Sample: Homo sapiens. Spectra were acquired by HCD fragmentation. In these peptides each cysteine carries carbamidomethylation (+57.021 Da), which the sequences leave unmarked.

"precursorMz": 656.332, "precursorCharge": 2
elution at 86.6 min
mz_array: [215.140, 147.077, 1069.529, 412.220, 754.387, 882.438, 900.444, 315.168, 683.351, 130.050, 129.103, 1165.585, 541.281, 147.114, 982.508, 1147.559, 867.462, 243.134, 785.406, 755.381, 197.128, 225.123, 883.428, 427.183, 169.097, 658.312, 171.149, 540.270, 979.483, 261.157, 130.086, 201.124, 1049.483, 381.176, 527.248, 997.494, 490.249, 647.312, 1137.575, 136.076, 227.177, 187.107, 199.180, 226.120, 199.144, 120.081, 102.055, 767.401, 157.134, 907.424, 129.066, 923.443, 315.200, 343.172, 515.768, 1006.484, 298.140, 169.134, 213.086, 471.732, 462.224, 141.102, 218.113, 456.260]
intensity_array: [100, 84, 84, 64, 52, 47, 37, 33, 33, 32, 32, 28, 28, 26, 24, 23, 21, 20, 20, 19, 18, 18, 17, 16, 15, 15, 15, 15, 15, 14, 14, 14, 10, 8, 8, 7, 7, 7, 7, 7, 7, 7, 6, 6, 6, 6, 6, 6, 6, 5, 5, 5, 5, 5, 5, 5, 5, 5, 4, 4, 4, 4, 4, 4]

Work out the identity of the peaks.
mz,ion
215.140,a2
147.077,y1
1069.529,y10
412.220,y4
754.387,y7
882.438,b8-H2O
900.444,b8
315.168,y3
683.351,y6
130.050,y1-NH3
1165.585,b11
982.508,y9
1147.559,b11-H2O
867.462,y8
243.134,b2
785.406,b7
225.123,b2-H2O
883.428,b8-NH3
427.183,b4-H2O
169.097,int. PA
540.270,b5-H2O
979.483,b9-H2O
201.124,int. LS
381.176,int. DPPA
527.248,y5
997.494,b9
490.249,b9-H2O^2+
102.055,a1
767.401,b7-H2O
129.066,y1-H2O
343.172,int. ARD
298.140,y3-NH3
213.086,int. DP
141.102,int. PA-CO
218.113,y2
456.260,int. DLAR

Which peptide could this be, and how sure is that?
ELSDLARDPPAQ
Confidence in the match: 99%

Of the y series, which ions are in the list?
y1, y2, y3, y4, y5, y6, y7, y8, y9 and y10.